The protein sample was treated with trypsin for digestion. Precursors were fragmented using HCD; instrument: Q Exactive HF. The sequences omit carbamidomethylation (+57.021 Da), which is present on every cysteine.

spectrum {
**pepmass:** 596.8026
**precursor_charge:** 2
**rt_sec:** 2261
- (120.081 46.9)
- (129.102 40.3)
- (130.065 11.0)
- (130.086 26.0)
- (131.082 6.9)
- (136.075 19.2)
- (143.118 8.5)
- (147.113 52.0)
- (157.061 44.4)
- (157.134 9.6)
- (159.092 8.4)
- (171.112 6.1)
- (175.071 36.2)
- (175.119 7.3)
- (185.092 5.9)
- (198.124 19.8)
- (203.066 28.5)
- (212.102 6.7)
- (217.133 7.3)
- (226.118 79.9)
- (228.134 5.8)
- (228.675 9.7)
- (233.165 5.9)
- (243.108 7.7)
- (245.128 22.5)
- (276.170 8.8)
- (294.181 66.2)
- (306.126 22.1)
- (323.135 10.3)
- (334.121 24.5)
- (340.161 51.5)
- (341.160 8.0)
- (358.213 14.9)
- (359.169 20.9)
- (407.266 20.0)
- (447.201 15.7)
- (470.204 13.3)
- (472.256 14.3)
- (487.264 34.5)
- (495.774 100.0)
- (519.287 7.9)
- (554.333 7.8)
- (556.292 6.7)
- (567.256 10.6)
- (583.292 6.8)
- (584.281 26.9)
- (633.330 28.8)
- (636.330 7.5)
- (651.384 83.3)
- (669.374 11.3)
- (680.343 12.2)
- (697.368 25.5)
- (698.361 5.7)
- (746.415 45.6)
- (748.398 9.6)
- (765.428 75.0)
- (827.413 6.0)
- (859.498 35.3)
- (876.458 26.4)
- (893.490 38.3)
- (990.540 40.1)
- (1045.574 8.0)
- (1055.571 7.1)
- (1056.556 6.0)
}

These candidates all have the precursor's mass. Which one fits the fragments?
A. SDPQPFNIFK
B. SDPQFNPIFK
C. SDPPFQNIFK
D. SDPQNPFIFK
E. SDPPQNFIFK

Final answer: D, SDPQNPFIFK. The counts of b and y ions that match are 8 for A, 8 for B, 7 for C, 10 for D and 8 for E.

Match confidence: very strong, 99%
Peak labels:
m/z 120.081: Imm-F
m/z 129.102: y1-18
m/z 130.086: y1-17
m/z 147.113: y1
m/z 175.071: a2
m/z 198.124: int(PQ-28)
m/z 203.066: b2
m/z 212.102: int(NP)
m/z 217.133: int(PF-28)
m/z 226.118: int(PQ)
m/z 243.108: int(QN)
m/z 245.128: int(PF)
m/z 276.170: y2-18
m/z 294.181: y2
m/z 340.161: int(PQN)
m/z 358.213: int(PFI)
m/z 359.169: int(NPF)
m/z 407.266: y3
m/z 472.256: int(NPFI)
m/z 487.264: y8-17(2+)
m/z 495.774: y8(2+)
m/z 554.333: y4
m/z 584.281: int(PQNPF)
m/z 651.384: y5
m/z 697.368: int(PQNPFI)
m/z 748.398: y6-17
m/z 765.428: y6
m/z 876.458: y7-17
m/z 893.490: y7
m/z 990.540: y8